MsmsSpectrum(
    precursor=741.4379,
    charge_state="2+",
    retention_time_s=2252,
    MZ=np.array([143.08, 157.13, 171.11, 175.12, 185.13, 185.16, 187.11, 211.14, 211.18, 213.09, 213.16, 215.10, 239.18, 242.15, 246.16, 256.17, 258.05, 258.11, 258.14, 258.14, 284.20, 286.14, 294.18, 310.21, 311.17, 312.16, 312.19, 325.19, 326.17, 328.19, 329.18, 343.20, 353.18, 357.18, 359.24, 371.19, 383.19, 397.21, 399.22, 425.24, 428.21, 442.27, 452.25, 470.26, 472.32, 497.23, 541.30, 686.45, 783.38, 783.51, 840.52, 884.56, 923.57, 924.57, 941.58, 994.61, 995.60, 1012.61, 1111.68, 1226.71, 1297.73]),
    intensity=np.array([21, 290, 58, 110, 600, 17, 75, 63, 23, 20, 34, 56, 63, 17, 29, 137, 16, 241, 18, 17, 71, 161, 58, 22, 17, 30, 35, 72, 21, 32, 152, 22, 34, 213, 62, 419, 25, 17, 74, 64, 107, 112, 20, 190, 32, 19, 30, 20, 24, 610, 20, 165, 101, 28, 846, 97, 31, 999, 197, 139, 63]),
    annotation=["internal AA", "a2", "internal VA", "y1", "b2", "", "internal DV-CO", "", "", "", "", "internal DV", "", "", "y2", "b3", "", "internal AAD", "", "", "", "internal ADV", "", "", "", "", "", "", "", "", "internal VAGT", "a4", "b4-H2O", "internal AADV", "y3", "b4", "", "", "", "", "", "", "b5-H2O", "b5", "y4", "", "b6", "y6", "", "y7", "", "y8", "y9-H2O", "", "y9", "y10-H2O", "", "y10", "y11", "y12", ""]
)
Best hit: LAADVAGTPTIILAR - 0.99
Molecular formula: C66H116N18O20
Theoretical neutral mass: 1480.8613 Da
Matched intensity: 83%
Bond coverage: 12 of 14
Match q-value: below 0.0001
Observed mass: 1480.861 Da

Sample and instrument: The peptides come from proteins digested with trypsin. The experiment used Q Exactive as its mass spectrometer.